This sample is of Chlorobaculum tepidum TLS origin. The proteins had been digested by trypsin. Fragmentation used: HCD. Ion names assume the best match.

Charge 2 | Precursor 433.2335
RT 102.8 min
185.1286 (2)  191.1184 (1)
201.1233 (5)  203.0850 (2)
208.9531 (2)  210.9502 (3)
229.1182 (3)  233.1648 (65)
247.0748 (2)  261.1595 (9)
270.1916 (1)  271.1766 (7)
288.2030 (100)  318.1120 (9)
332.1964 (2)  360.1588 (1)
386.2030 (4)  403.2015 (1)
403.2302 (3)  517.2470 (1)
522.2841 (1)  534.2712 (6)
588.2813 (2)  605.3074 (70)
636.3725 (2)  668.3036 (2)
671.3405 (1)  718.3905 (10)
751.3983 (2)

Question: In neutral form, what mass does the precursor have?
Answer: Multiplying (m/z − 1.00728) by 2 gives a neutral mass of 864.452 Da.

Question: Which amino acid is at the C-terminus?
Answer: R, that is, arginine.

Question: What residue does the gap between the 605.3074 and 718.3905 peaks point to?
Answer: With a residue mass of 113.0841, leucine or isoleucine (L/I) matches the gap of 113.0831.

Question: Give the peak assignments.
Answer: 288.2030 y(2); 403.2302 y(3); 534.2712 y(4); 605.3074 y(5); 718.3905 y(6); 261.1595 b(2); 332.1964 b(3); 270.1916 y(2)-H2O; 271.1766 y(2)-NH3; 386.2030 y(3)-NH3; 517.2470 y(4)-NH3; 588.2813 y(5)-NH3; 233.1648 a(2); 185.1286 internal IA; 201.1233 internal DI-CO; 203.0850 internal AM; 229.1182 internal DI; 247.0748 internal MD; 318.1120 internal AMD; 360.1588 internal MDI

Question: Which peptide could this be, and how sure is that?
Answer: FIAMDIR
Assignment confidence: 0.99
Alternative assignments: none in contention

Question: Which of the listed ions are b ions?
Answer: b2 and b3.